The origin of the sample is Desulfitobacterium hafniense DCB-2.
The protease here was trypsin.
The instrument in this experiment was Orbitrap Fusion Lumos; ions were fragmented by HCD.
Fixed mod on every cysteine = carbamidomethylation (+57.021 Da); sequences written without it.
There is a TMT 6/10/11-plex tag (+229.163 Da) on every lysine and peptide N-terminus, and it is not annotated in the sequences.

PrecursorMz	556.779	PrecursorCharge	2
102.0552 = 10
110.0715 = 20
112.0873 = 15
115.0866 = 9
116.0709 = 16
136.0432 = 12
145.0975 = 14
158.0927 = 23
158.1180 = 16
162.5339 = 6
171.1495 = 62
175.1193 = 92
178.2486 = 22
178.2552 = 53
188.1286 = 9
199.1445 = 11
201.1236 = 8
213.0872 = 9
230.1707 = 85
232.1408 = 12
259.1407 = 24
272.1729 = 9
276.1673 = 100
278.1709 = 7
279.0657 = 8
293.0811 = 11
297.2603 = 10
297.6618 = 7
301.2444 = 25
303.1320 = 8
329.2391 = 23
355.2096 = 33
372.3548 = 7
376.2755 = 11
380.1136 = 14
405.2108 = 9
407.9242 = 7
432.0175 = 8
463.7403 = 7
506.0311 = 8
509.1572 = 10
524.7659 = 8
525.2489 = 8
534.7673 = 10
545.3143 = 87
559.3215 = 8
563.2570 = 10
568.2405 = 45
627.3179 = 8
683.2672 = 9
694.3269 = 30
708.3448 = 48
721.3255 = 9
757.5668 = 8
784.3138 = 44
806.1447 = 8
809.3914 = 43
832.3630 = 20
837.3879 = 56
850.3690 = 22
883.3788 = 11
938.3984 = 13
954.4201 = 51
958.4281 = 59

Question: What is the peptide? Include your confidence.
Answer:
* VTDM(+31.99)ETR | 90%

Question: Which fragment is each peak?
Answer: 102.0552 -> imm E; 112.0873 -> imm R-NH3; 158.0927 -> y1-NH3; 175.1193 -> y1; 230.1707 -> tag ion; 259.1407 -> y2-NH3; 276.1673 -> y2; 301.2444 -> a1; 329.2391 -> b1; 380.1136 -> internal-TDM(+31.99); 405.2108 -> y3; 509.1572 -> internal-TDM(+31.99)E; 545.3143 -> b3; 568.2405 -> y4; 683.2672 -> y5; 708.3448 -> b4; 784.3138 -> y6; 809.3914 -> a5; 837.3879 -> b5

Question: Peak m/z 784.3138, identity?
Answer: The peak at m/z 784.3138 is the ion y6, which here means the last 6 residues (TDMETR), charge 1+.